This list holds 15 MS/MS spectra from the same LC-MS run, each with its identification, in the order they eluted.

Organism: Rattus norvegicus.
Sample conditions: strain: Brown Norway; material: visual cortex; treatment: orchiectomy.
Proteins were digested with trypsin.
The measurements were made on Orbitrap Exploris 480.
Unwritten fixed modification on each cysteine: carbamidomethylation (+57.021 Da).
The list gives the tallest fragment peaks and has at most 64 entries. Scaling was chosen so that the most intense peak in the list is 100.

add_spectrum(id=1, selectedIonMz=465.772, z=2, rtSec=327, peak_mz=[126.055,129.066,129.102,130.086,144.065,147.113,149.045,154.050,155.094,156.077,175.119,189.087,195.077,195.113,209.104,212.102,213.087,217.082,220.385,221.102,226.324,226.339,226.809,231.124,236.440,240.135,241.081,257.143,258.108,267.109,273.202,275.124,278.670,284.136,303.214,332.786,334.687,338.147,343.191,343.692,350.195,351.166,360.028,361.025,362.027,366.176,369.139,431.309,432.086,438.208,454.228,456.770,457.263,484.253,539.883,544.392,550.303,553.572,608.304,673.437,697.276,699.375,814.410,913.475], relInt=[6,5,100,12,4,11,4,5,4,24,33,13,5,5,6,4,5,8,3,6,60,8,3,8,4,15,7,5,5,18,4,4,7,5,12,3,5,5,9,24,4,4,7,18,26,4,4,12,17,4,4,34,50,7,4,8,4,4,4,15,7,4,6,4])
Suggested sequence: QEEIKKR
Reliability: very strong
Not ruled out: none found
Modifications: none; Intensity explained: 25%; Cleavages seen: 5 of 6; Measured neutral mass: 929.529 Da; Order taken from the database: Q1-E2
Fragment ions: 175.119 (y1), 303.214 (y2), 431.309 (y3), 544.392 (y4), 673.437 (y5), 258.108 (b2), 241.081 (b2-NH3), 369.139 (b3-H2O), 456.770 (precursor-H2O 2+), 457.263 (precursor-NH3 2+)
Likely interfering peptide: SEEHVDSKEHAK, charge 3, m/z 465.89; its peaks: 147.113 (y1), 217.082 (b2), 484.253 (y4), 697.276 (b6), 699.375 (y6), 814.410 (y7), 913.475 (y8)

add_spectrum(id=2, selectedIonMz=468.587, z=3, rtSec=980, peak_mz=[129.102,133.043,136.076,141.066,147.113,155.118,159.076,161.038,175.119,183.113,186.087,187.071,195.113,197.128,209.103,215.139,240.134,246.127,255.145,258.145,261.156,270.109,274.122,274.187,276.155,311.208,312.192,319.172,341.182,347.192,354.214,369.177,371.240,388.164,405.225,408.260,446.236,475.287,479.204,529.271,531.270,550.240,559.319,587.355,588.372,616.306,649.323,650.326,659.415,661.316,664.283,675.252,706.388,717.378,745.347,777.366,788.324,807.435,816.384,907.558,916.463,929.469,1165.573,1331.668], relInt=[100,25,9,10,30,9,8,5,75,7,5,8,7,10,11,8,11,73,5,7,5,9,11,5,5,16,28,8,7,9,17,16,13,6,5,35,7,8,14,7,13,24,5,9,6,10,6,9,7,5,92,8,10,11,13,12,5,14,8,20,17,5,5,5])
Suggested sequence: VRGESSEALKAEK
Reliability: strong
Not ruled out: none found
Modifications: none; Intensity explained: 22%; Cleavages seen: 8 of 12; Measured neutral mass: 1402.739 Da; Order taken from the database: V1-S5
Fragment ions: 147.113 (y1), 276.155 (y2), 347.192 (y3), 475.287 (y4), 588.372 (y5), 659.415 (y6), 529.271 (b5), 616.306 (b6), 745.347 (b7), 816.384 (b8), 929.469 (b9), 129.102 (y1-H2O), 258.145 (y2-H2O)
Likely interfering peptide: CLNACSGR, charge 2, m/z 469.20; its peaks: 175.119 (y1), 274.122 (b2), 319.172 (y3), 388.164 (b3), 479.204 (y4), 550.240 (y5), 664.283 (y6), 777.366 (y7)

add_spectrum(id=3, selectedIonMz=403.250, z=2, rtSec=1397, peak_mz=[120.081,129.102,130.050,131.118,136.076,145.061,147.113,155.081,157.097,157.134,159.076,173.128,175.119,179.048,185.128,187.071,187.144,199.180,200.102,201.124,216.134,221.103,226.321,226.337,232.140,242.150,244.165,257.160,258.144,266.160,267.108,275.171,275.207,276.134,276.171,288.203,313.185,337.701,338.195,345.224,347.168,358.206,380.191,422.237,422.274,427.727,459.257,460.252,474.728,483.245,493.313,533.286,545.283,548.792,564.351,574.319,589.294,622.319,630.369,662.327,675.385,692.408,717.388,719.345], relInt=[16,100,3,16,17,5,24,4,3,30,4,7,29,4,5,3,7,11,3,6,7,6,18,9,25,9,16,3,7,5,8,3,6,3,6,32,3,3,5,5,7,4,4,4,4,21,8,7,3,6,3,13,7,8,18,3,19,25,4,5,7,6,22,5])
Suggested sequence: QLAAFKK
Reliability: strong
Not ruled out: none found
Modifications: none; Intensity explained: 27%; Cleavages seen: 5 of 6; Measured neutral mass: 804.485 Da; Order taken from the database: Q1-L2
Fragment ions: 147.113 (y1), 275.207 (y2), 422.274 (y3), 493.313 (y4), 564.351 (y5), 242.150 (b2), 313.185 (b3), 129.102 (y1-H2O), 120.081 (imm. F)
Likely interfering peptide: LLEHKEIDGR, charge 3, m/z 403.89; its peaks: 175.119 (y1), 232.140 (y2), 347.168 (y3), 460.252 (y4), 589.294 (y5), 717.388 (y6)

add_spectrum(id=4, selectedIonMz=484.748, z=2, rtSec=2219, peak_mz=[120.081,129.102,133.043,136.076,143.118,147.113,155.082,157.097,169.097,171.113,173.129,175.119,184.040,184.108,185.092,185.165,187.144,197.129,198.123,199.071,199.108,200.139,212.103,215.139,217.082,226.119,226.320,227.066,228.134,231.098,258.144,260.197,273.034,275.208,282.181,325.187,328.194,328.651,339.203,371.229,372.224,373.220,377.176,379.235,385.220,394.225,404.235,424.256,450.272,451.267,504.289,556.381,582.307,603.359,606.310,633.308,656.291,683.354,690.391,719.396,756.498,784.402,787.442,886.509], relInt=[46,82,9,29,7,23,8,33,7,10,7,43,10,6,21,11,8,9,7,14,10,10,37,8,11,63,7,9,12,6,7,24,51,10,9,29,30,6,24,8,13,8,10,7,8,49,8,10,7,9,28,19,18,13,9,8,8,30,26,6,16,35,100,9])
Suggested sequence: SPTTMIYR
Reliability: very strong
Not ruled out: none found
Modifications: none; Intensity explained: 19%; Cleavages seen: 5 of 7; Measured neutral mass: 967.481 Da; Order taken from the database: S1-P2, I6-Y7
Fragment ions: 175.119 (y1), 451.267 (y3), 582.307 (y4), 683.354 (y5), 784.402 (y6), 185.092 (b2), 157.097 (a2), 258.144 (a3), 136.076 (imm. Y)
Likely interfering peptide: EDPNLVPSVSNKR, charge 3, m/z 485.59; its peaks: 504.289 (y4), 603.359 (y5), 690.391 (y6), 787.442 (y7), 886.509 (y8)

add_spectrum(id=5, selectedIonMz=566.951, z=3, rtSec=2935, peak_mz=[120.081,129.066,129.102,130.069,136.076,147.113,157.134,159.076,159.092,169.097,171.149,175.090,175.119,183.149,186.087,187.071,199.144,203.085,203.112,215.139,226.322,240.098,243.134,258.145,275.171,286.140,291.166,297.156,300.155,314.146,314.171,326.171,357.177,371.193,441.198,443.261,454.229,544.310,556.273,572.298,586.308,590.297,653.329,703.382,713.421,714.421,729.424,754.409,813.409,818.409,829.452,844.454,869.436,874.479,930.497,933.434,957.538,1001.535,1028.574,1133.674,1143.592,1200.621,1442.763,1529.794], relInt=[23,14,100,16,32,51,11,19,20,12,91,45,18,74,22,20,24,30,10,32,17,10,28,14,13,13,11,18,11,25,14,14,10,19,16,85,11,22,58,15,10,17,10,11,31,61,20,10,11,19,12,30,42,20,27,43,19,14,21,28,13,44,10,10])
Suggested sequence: LEQGQPIDDLM[Oxidation]PAQK
Reliability: very strong
Not ruled out: none found
Modifications: oxidation on M11; Intensity explained: 39%; Cleavages seen: 11 of 14; Measured neutral mass: 1697.831 Da; Order taken from the database: L1-E2, G4-Q5, P12-A13
Fragment ions: 147.113 (y1), 275.171 (y2), 443.261 (y4), 590.297 (y5), 703.382 (y6), 818.409 (y7), 933.434 (y8), 243.134 (b2), 371.193 (b3), 556.273 (b5), 653.329 (b6), 129.102 (y1-H2O), 258.145 (y2-NH3), 754.409 (y7-CH4SO), 869.436 (y8-CH4SO), 215.139 (a2), 297.156 (int PAQ), 314.146 (int QGQ), 326.171 (int PID), 441.198 (int PIDD), 454.229 (int QPID)
Likely interfering peptide: VVDALGNAIDGKGPVGSK, charge 3, m/z 566.31; its peaks: 199.144 (b2), 291.166 (y3), 314.171 (b3), 544.310 (y6), 729.424 (y8), 844.454 (y9), 957.538 (y10), 1028.574 (y11)

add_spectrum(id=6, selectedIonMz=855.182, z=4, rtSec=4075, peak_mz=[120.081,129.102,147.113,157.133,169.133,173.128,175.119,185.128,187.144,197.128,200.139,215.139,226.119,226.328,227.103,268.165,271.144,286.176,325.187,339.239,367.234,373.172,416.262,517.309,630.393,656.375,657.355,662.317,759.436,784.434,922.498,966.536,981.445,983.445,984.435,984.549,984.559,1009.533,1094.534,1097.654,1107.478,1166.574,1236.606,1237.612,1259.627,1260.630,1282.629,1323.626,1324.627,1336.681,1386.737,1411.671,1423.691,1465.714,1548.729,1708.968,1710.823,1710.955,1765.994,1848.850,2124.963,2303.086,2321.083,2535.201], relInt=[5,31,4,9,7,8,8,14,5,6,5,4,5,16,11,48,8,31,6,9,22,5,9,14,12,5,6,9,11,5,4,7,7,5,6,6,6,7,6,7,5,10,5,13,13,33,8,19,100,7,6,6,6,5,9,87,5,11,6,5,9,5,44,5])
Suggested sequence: AKKDNVAGVTLPVFEHYHEGTDSYELTGLAR
Reliability: very strong
Not ruled out: none found
Modifications: none; Intensity explained: 23%; Cleavages seen: 18 of 30; Measured neutral mass: 3416.699 Da; Order taken from the database: A1-K2, K3-V6, A7-G8, P12-V13, F14-E15, H16-Y17, G20-D22, G28-A30
Fragment ions: 175.119 (y1), 416.262 (y4), 517.309 (y5), 630.393 (y6), 759.436 (y7), 922.498 (y8), 1009.533 (y9), 1282.629 (y12), 1411.671 (y13), 1548.729 (y14), 1848.850 (y16), 2124.963 (y18), 2321.083 (y20), 2535.201 (y22), 200.139 (b2), 656.375 (b6), 784.434 (b8), 984.549 (b10), 2303.086 (y20-H2O), 966.536 (b10-H2O), 120.081 (imm. F)

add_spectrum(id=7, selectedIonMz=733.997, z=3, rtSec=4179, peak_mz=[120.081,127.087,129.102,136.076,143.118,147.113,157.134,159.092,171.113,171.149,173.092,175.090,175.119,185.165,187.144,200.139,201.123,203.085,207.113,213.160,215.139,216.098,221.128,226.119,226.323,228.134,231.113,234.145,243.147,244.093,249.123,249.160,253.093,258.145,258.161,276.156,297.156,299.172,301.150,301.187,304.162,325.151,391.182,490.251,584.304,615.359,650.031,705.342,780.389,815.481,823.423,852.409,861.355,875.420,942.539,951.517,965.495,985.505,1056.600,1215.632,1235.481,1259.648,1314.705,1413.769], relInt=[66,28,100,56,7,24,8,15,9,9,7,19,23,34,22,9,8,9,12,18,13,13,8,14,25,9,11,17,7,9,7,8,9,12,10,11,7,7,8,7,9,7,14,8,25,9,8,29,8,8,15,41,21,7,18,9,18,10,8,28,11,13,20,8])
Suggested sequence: HDKYMADMNELFSQVDEK
Reliability: very strong
Not ruled out: none found
Modifications: none; Intensity explained: 40%; Cleavages seen: 9 of 17; Measured neutral mass: 2198.969 Da; Order taken from the database: H1-D2, K3-D7, M8-E10, S13-Q14
Fragment ions: 147.113 (y1), 276.156 (y2), 391.182 (y3), 490.251 (y4), 705.342 (y6), 852.409 (y7), 965.495 (y8), 253.093 (b2), 861.355 (b7), 1235.481 (b10), 129.102 (y1-H2O), 258.145 (y2-H2O), 120.081 (imm. F), 136.076 (imm. Y)

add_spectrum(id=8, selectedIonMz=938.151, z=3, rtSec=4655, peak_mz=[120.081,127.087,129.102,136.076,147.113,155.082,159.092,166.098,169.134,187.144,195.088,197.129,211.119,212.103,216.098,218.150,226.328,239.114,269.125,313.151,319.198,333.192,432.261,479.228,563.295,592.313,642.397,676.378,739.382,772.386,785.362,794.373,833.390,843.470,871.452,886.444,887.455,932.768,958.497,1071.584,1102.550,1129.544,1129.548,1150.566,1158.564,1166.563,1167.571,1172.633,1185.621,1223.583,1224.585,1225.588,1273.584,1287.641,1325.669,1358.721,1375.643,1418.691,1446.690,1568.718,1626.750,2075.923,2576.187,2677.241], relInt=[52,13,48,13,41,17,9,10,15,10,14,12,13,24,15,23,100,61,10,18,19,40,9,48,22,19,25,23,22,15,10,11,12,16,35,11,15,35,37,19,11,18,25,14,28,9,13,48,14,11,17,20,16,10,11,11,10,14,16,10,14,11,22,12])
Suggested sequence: KADLSEQVSNGPVESVTLDNSPLVWK
Reliability: very strong
Not ruled out: none found
Modifications: none; Intensity explained: 27%; Cleavages seen: 12 of 25; Measured neutral mass: 2811.431 Da; Order taken from the database: K1-Q7, S9-G11, P12-V13, S15-V16, L18-D19, N20-S21, P22-L23
Fragment ions: 147.113 (y1), 333.192 (y2), 432.261 (y3), 642.397 (y5), 843.470 (y7), 1071.584 (y9), 1172.633 (y10), 1358.721 (y12), 772.386 (b7), 871.452 (b8), 1129.548 (b11), 1325.669 (b13), 129.102 (y1-H2O), 269.125 (int NGP), 159.092 (imm. W)

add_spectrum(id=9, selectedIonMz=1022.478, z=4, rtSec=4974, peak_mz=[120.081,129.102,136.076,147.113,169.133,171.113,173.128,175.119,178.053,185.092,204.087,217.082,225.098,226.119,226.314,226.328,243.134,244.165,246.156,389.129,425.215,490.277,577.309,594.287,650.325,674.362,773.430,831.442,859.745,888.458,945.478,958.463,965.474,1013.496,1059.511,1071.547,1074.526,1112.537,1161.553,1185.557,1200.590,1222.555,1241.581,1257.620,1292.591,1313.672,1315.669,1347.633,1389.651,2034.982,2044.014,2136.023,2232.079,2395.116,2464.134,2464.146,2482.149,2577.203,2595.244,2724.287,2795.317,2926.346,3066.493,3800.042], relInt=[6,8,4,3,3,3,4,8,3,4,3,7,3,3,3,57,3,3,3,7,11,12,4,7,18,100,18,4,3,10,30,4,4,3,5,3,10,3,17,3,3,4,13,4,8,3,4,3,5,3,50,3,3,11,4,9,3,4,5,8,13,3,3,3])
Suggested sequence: LSHSPQPPNLGDPVEHLSETSGDSLEAMSEGDVPSPFAR
Reliability: very strong
Not ruled out: none found
Modifications: none; Intensity explained: 65%; Cleavages seen: 19 of 38; Measured neutral mass: 4085.883 Da; Order taken from the database: L1-S4, P5-Q6, P7-E19, S21-D23, P36-F37
Fragment ions: 175.119 (y1), 246.156 (y2), 490.277 (y4), 577.309 (y5), 674.362 (y6), 773.430 (y7), 888.458 (y8), 945.478 (y9), 1074.526 (y10), 1161.553 (y11), 1292.591 (y12), 425.215 (b4), 650.325 (b6), 2034.982 (b19), 2136.023 (b20), 2395.116 (b23), 2482.149 (b24), 1241.581 (b24 2+), 2595.244 (b25), 2724.287 (b26), 2795.317 (b27), 2926.346 (b28), 1059.511 (b20-H2O 2+), 2464.134 (b24-H2O), 2577.203 (b25-H2O), 1389.651 (b27-NH3 2+), 173.128 (a2), 171.113 (int LG), 185.092 (int SP), 217.082 (int SE), 225.098 (int SH), 226.119 (int PQ), 243.134 (int LE), 389.129 (int SEGD), 594.287 (int PPNLGD), 120.081 (imm. F)

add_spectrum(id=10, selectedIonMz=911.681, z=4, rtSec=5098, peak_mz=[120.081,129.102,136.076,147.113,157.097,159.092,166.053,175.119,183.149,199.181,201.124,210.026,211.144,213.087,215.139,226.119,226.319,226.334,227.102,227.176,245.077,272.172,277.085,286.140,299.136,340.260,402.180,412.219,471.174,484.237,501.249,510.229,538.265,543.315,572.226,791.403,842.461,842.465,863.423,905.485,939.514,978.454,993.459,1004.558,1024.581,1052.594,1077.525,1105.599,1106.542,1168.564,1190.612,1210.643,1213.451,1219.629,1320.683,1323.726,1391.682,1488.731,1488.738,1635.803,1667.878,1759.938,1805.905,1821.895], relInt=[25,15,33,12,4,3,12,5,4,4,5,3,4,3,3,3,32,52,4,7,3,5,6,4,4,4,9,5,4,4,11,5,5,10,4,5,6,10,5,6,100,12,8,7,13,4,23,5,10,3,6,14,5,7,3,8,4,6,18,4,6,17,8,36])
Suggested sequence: GHDLSPLASDILTNTSGSMDEGDDYLPPTTPAVEK
Reliability: strong
Not ruled out: none found
Modifications: none; Intensity explained: 33%; Cleavages seen: 11 of 34; Measured neutral mass: 3642.695 Da; Order taken from the database: G1-S5, P6-A8, S9-D10, N14-Y25, P28-T30, P31-E34
Fragment ions: 147.113 (y1), 543.315 (y5), 842.461 (y8), 939.514 (y9), 1052.594 (y10), 510.229 (b5), 791.403 (b8), 993.459 (b10), 1106.542 (b11), 1219.629 (b12), 1320.683 (b13), 129.102 (y1-H2O), 484.237 (int PLASD), 136.076 (imm. Y)

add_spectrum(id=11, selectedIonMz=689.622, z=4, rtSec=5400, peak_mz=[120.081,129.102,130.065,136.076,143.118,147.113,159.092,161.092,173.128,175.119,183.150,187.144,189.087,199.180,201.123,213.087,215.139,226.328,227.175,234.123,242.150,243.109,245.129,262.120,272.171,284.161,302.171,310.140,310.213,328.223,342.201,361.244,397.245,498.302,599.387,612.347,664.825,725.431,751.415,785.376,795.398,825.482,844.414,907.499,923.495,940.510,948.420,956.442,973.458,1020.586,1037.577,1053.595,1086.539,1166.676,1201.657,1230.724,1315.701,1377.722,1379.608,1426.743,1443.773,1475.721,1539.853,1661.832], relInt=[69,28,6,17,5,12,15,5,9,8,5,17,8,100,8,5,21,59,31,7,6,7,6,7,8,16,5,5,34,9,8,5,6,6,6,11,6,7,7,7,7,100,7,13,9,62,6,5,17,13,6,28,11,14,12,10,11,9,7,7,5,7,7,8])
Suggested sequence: IISTLANKNDEIQNFIDTLNHTLK
Reliability: strong
Not ruled out: none found
Modifications: none; Intensity explained: 34%; Cleavages seen: 8 of 23; Measured neutral mass: 2754.459 Da; Order taken from the database: S3-Q13, F15-T18, T22-L23
Fragment ions: 147.113 (y1), 361.244 (y3), 498.302 (y4), 612.347 (y5), 725.431 (y6), 1201.657 (y10), 1315.701 (y11), 227.175 (b2), 129.102 (y1-H2O), 923.495 (y8-H2O), 1426.743 (y12-NH3), 397.245 (b4-H2O), 199.180 (a2), 284.161 (int IST-H2O), 302.171 (int IST), 120.081 (imm. F)

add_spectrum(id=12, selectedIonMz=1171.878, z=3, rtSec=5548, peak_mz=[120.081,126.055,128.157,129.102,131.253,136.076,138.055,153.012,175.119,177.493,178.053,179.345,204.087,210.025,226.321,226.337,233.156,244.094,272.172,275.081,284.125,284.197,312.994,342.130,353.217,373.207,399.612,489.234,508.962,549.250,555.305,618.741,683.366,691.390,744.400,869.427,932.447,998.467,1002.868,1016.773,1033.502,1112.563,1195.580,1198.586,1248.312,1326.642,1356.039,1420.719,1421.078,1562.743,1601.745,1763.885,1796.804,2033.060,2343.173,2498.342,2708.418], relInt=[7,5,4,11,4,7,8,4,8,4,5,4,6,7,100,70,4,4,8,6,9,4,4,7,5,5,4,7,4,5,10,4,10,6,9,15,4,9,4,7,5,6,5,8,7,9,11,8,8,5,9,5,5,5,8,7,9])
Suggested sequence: ETAVQPLPLYDTPYEPEDEGASLEGEGAPWPR
Reliability: strong
Not ruled out: none found
Modifications: none; Intensity explained: 19%; Cleavages seen: 9 of 31; Measured neutral mass: 3512.612 Da; Order taken from the database: E1-E15, P16-E19, G20-A21, S22-L23, G25-E26, G27-A28, P29-W30
Fragment ions: 175.119 (y1), 272.172 (y2), 555.305 (y4), 683.366 (y6), 869.427 (y8), 998.467 (y9), 1198.586 (y11), 1326.642 (y13), 1796.804 (y17), 284.125 (b3-H2O), 136.076 (imm. Y)

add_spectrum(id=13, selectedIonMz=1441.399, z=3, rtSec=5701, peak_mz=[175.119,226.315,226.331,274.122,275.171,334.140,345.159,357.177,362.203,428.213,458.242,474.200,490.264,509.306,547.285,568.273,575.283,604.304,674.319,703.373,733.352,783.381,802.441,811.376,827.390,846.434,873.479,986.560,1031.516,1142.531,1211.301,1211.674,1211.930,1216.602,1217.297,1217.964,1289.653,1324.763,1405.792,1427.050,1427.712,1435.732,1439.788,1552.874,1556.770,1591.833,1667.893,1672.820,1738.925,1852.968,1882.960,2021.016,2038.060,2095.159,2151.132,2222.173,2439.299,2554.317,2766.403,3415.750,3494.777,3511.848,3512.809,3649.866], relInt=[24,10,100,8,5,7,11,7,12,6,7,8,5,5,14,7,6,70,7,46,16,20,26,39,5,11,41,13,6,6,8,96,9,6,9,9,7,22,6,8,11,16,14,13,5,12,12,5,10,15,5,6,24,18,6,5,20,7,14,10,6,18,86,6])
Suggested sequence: AMAALTDHPYASLTLPDDAASDCLFLRPGLPGTTPFLLHR
Reliability: strong
Not ruled out: none found
Modifications: only the fixed ones; Intensity explained: 20%; Cleavages seen: 12 of 39; Measured neutral mass: 4321.175 Da; Order taken from the database: A1-A3, T6-D7, P9-A11, S12-L15, P16-D17, A19-D22, C23-R27, P28-H39
Fragment ions: 175.119 (y1), 1405.792 (y13), 2095.159 (y18), 2439.299 (y22), 2554.317 (y23), 2766.403 (y25), 274.122 (b3), 345.159 (b4), 458.242 (b5), 674.319 (b7), 811.376 (b8), 1142.531 (b11), 1556.770 (b15), 3494.777 (y32-NH3), 783.381 (a8), 1435.732 (precursor-NH3 3+)
Likely interfering peptide: LQDAFSAIGQNADLDLPQIAVVGGQSAGK, charge 2, m/z 1442.24; its peaks: 275.171 (y3), 357.177 (b3), 362.203 (y4), 428.213 (b4), 490.264 (y5), 547.285 (y6), 575.283 (b5), 604.304 (y7), 703.373 (y8), 733.352 (b7), 802.441 (y9), 846.434 (b8), 873.479 (y10), 986.560 (y11), 1031.516 (b10), 1211.674 (y13), 1216.602 (b12), 1324.763 (y14), 1439.788 (y15), 1552.874 (y16), 1667.893 (y17), 1672.820 (b16), 1738.925 (y18), 1852.968 (y19), 2038.060 (y21), 2151.132 (y22), 2222.173 (y23)

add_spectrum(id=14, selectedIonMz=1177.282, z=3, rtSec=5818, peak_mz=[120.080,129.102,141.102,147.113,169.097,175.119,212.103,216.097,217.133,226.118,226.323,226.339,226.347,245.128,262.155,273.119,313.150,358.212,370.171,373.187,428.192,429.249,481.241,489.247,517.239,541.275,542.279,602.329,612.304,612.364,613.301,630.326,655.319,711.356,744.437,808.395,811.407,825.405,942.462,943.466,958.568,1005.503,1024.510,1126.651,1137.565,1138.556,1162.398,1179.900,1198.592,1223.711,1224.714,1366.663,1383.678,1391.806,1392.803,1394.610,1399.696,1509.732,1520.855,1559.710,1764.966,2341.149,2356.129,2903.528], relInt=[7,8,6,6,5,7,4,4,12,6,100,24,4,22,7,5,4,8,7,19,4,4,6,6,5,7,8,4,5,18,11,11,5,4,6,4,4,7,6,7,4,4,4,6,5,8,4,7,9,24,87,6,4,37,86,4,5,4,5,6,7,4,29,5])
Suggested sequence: ASNPFLPSGAPATGPSVTNPFQPAPPATLTLNQLR
Reliability: strong
Not ruled out: none found
Modifications: none; Intensity explained: 32%; Cleavages seen: 11 of 34; Measured neutral mass: 3528.824 Da; Order taken from the database: A1-N3, P7-A10, P11-Q22, P23-A24, P26-A27, T28-L29, T30-L34
Fragment ions: 175.119 (y1), 744.437 (y6), 958.568 (y8), 1126.651 (y10), 1223.711 (y11), 612.364 (y11 2+), 1391.806 (y13), 273.119 (b3), 370.171 (b4), 517.239 (b5), 630.326 (b6), 942.462 (b10), 613.301 (b6-NH3), 245.128 (a3), 489.247 (a5), 602.329 (a6), 216.097 (int SGA), 226.118 (int GAP), 313.150 (int TNP), 358.212 (int PFL), 373.187 (int PFQ), 481.241 (int PSGAPA), 541.275 (int PFQPA), 120.080 (imm. F), 943.466 (b10 M+1)

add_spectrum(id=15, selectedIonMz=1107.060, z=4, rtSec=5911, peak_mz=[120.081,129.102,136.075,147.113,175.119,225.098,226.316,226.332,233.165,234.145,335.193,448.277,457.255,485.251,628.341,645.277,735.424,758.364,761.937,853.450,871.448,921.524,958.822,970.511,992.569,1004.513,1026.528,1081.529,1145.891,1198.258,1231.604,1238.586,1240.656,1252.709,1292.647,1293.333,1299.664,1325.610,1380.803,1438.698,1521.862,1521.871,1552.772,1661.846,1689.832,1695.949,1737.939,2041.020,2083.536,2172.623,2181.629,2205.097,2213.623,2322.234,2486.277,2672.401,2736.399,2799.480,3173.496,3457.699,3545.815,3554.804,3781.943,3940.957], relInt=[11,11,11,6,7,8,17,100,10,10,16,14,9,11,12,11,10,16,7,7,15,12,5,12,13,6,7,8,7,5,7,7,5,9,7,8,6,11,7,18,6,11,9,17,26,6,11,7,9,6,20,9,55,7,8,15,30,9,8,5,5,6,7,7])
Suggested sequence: FLSHCLLVTLACHHPGDFTPAM[Oxidation]HASLDKFLASVSTVLTSK
Reliability: strong
Not ruled out: none found
Modifications: oxidation on M22; Intensity explained: 44%; Cleavages seen: 18 of 39; Measured neutral mass: 4424.211 Da; Order taken from the database: F1-H4, T9-A11, C12-H13, P15-A24, S25-D27, F29-L30, S32-V33, S34-V36
Fragment ions: 147.113 (y1), 234.145 (y2), 335.193 (y3), 448.277 (y4), 735.424 (y7), 921.524 (y9), 992.569 (y10), 1252.709 (y12), 1380.803 (y13), 1695.949 (y16), 2736.399 (y26), 3554.804 (y33), 3940.957 (y36), 485.251 (b4), 645.277 (b5), 758.364 (b6), 871.448 (b7), 970.511 (b8), 628.341 (b11 2+), 1552.772 (b13), 1689.832 (b14), 3173.496 (b28), 129.102 (y1-H2O), 2672.401 (y26-CH4SO), 853.450 (b7-H2O), 233.165 (a2), 457.255 (a4), 1661.846 (a14), 120.081 (imm. F)